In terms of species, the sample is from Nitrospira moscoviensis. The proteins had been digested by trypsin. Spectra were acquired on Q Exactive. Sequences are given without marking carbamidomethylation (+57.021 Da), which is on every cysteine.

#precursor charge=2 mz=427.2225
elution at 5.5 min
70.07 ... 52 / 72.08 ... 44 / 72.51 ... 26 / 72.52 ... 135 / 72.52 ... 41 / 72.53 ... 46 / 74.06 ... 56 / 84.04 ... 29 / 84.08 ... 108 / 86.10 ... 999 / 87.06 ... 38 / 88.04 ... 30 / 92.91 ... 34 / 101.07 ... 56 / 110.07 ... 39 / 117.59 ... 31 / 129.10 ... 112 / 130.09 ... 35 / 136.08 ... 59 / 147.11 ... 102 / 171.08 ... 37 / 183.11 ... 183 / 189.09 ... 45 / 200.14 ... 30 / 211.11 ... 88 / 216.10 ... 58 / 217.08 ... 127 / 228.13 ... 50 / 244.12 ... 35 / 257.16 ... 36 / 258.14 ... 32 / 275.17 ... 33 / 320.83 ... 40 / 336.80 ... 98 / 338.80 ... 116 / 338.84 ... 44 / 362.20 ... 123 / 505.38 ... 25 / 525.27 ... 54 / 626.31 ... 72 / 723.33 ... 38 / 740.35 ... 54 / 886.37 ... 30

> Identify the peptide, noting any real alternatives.
- LNTYSQK - very high

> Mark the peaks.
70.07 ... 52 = unassigned / 72.08 ... 44 = unassigned / 72.51 ... 26 = unassigned / 72.52 ... 135 = unassigned / 72.52 ... 41 = unassigned / 72.53 ... 46 = unassigned / 74.06 ... 56 = imm. T / 84.04 ... 29 = imm. Q-NH3 / 84.08 ... 108 = imm. K-NH3 / 86.10 ... 999 = imm. L/I / 87.06 ... 38 = imm. N / 88.04 ... 30 = unassigned / 92.91 ... 34 = unassigned / 101.07 ... 56 = imm. Q / 110.07 ... 39 = unassigned / 117.59 ... 31 = unassigned / 129.10 ... 112 = y1-H2O+ / 130.09 ... 35 = y1-NH3+ / 136.08 ... 59 = imm. Y / 147.11 ... 102 = y1+ / 171.08 ... 37 = unassigned / 183.11 ... 183 = unassigned / 189.09 ... 45 = unassigned / 200.14 ... 30 = a2+ / 211.11 ... 88 = b2-NH3+ / 216.10 ... 58 = int NT / 217.08 ... 127 = unassigned / 228.13 ... 50 = b2+ / 244.12 ... 35 = unassigned / 257.16 ... 36 = y2-H2O+ / 258.14 ... 32 = y2-NH3+ / 275.17 ... 33 = y2+ / 320.83 ... 40 = unassigned / 336.80 ... 98 = unassigned / 338.80 ... 116 = unassigned / 338.84 ... 44 = unassigned / 362.20 ... 123 = y3+ / 505.38 ... 25 = unassigned / 525.27 ... 54 = y4+ / 626.31 ... 72 = y5+ / 723.33 ... 38 = y6-NH3+ / 740.35 ... 54 = y6+ / 886.37 ... 30 = unassigned

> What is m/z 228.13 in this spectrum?
Identity of m/z 228.13: b2+ - the first 2 residues (LN), charge 1+.

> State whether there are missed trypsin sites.
No.